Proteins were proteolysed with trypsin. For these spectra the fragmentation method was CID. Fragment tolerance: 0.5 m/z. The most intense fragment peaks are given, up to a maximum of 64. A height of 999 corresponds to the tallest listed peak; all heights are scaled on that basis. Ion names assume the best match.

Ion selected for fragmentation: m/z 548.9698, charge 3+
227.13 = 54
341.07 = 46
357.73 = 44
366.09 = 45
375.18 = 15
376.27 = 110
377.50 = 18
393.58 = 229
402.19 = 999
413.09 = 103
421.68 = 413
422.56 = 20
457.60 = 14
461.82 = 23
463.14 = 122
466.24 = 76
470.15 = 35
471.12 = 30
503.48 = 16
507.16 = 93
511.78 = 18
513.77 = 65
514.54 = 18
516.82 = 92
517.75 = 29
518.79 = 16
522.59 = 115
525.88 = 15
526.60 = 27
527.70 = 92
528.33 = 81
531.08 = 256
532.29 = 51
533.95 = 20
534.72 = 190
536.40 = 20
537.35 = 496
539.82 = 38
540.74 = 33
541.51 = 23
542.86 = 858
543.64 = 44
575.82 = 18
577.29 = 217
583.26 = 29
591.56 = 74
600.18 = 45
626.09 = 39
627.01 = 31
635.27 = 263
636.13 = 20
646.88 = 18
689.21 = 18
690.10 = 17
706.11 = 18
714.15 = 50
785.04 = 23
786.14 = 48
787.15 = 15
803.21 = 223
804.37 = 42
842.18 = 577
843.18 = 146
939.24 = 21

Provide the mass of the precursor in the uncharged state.
Applying (m/z − 1.00728) × 3 yields 1643.888 Da.

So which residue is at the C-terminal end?
K (lysine).

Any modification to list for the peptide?
Yes. To report: a TMT 6/10/11-plex tag on the N-terminus and a TMT 6/10/11-plex tag on K10.

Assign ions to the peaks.
y1 (376.27); y5-17(2+) or y5-18(2+) (393.58); y5(2+) (402.19); b5-18(2+) or b5-17(2+) (413.09); b5(2+) (421.68); y2 (463.14); y6(2+) (466.24); b6(2+) (470.15); b7(2+) (534.72); parent-18(3+) (542.86); y3 (577.29); b3 (600.18); b9(2+) (635.27); b4 (714.15); y5 (803.21); y5 iso1 (804.37); b5 (842.18); b5 iso1 (843.18); b6 (939.24)

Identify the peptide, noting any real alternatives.
[TMT6plex]-IQENQPENSK[TMT6plex]
Confidence in the match: high
Other contenders: none

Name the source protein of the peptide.
Dystonin (Dst, Q91ZU6), residues 1315 to 1324.

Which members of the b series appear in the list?
b3, b4, b5, b6, b7 and b9.

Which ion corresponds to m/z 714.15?
The ion b4 gives the peak at m/z 714.15; it corresponds to the first 4 residues (IQEN), charge 1+.

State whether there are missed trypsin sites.
Missed cleavages: none.